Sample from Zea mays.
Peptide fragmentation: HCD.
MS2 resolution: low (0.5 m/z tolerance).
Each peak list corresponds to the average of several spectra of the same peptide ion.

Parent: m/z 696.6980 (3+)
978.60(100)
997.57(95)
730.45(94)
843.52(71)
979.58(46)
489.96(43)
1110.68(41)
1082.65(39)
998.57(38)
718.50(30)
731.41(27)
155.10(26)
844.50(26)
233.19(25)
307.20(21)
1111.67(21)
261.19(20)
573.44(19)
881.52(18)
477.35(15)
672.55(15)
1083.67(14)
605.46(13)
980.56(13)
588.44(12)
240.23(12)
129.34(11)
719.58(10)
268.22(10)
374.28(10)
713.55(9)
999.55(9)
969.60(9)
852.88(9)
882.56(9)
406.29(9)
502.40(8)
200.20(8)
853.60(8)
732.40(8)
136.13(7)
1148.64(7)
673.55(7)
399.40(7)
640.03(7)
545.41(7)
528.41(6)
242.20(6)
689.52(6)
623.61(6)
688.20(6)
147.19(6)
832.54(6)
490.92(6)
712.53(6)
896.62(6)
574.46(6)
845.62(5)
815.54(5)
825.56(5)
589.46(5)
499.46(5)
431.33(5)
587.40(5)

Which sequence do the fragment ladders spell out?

The precursor, m/z 696.6980 with charge state 3+, has neutral mass 2087.072 Da.

y-ion ladder, read starting at the C-terminus, from H2O plus a proton (19.018):
y1 147.19: +128.17 = K/Q
y? 307.20: +160.01 = a gap that could be C + G
y? 406.29: +99.09 = V
y? 477.35: +71.06 = A
y? 605.46: +128.11 = K/Q
y? 718.50: +113.04 = L/I
y? 881.52: +163.02 = Y
y? 978.60: +97.08 = P
y? 1148.64: +170.04 = a gap that could be A + V, or G + L/I
Final y -> MH+: 939.44 = residues not identified by this step

From the N-terminus, the b series, with one proton (1.007) as its origin:
b? 399.40: +398.39 = residues not identified by this step
b? 528.41: +129.01 = E
b? 730.45: +202.04 = a gap that could be A + M, or C + V, or D + S, or T + T
b? 843.52: +113.07 = L/I
b? 997.57: +154.05 = a gap that could be G + P
b? 1110.68: +113.11 = L/I

Joining the ladders at b 843.52 and y 1148.64: 96.93 = P
Joining the ladders at b 997.57 and y 1148.64: 57.12 = G

Combined: <398.39>E<202.04>LPGLPYL(K/Q)AV<160.01>(K/Q). These steps give only the mass of each gap. Any L could be I.

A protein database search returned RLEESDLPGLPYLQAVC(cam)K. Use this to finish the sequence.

RLE weighs 398.228, for the gap of 398.39.
SD weighs 202.059, for the gap of 202.04.
C(cam) weighs 160.031, for the gap of 160.01.
Total: 2087.072 Da calculated, 2087.072 Da from the precursor.

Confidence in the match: almost certain, 99%
Fragment annotation: imm(Y) 136.13 | y_1 147.19 | b_3(2+) 200.20 | a_2 242.20 | y_2 307.20 | b_3 399.40 | y_3 406.29 | y_4 477.35 | y_8(2+) 489.96 | b_9(2+) 499.46 | b_4 528.41 | y_5-NH3 588.44 | y_5-NH3 M+1 589.46 | y_5 605.46 | y_11(2+) 623.61 | y_6 718.50 | y_6 M+1 719.58 | b_6 730.45 | b_6 M+1 731.41 | a_7 815.54 | b_7-H2O 825.56 | b_7 843.52 | b_7 M+1 844.50 | y_7 881.52 | y_7 M+1 882.56 | y_8 978.60 | y_8 M+1 979.58 | b_9 997.57 | b_9 M+1 998.57 | b_10 1110.68 | b_10 M+1 1111.67 | y_10 1148.64